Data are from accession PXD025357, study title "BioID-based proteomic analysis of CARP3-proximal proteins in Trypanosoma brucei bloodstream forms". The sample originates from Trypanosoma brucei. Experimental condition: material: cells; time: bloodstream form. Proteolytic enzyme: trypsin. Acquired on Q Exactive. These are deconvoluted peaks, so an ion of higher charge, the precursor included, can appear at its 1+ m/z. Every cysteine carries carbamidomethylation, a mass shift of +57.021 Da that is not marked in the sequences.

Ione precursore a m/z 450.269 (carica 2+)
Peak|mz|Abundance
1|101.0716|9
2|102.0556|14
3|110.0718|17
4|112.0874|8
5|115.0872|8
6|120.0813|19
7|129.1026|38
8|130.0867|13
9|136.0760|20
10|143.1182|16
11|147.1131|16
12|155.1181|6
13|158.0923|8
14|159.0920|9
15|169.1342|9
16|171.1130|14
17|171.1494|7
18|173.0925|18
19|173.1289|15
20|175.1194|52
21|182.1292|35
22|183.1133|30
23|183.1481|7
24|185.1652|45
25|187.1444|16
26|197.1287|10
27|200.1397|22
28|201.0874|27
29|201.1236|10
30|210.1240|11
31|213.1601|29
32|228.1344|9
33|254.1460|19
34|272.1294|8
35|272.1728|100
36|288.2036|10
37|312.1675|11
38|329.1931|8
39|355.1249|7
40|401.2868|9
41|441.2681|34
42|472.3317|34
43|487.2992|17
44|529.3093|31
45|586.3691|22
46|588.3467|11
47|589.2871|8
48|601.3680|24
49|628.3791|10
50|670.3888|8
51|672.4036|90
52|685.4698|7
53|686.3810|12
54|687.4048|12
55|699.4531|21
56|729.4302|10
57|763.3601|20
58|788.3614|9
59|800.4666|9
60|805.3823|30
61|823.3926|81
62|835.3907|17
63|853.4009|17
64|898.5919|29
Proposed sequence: QVAEAILR - very strong, 98%
Molecular formula: C39H70N12O12; Backbone bonds with an ion: 5 of 7; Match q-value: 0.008; Taxon: Trypanosoma brucei
Ion assignments: y1 at 175.1194, y2 at 288.2036, y3 at 401.2868, y5 at 601.3680, y6 at 672.4036, b2 at 228.1344, y1-NH3 at 158.0923, b2-H2O at 210.1240, a1 at 101.0716, a2 at 200.1397, prec-H2O 2+ at 441.2681, imm(E) at 102.0556, imm(R-NH3) at 112.0874